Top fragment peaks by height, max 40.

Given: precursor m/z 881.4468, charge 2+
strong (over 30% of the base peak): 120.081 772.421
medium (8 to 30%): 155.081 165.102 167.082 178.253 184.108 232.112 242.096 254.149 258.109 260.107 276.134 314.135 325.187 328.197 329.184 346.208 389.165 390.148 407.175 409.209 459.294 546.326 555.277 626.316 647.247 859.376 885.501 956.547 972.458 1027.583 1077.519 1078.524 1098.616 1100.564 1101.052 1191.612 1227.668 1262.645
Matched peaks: F immonium = 120.081; a2 = 232.112; b2-H2O = 242.096; int(QE) = 258.109; b2 = 260.107; int(FQ) = 276.134; int(PES) = 314.135; y3-H2O = 328.197; y3-NH3 = 329.184; y3 = 346.208; b3-H2O = 389.165; b3-NH3 = 390.148; b3 = 407.175; y4 = 459.294; y5 = 546.326; int(PESIQ) = 555.277; int(PESIQA) = 626.316; b5-NH3 = 647.247; y7 = 772.421; b8-H2O = 859.376; y8 = 885.501; y9 = 956.547; b9-H2O = 972.458; y10 = 1027.583; y11 = 1098.616; y12 = 1227.668
Potential peptides:
* QMFQEAAALPESIQAK (confidence 99%)
Modifications: none | Elemental formula: C77H124N20O25S | Calculated monoisotopic mass: 1760.8767 Da | Intensity explained: 73% | Bonds covered: 11 of 15 | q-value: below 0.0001 | Measured neutral mass: 1760.879 Da | Residues whose order the peaks leave open: Q1-M2, P10-E11, Q14-K16

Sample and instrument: This one is from Moorella thermoacetica ATCC 39073. Recorded for this sample: strain: ATCC 39073. Proteins were digested with trypsin. Setup: Orbitrap Fusion Lumos, HCD.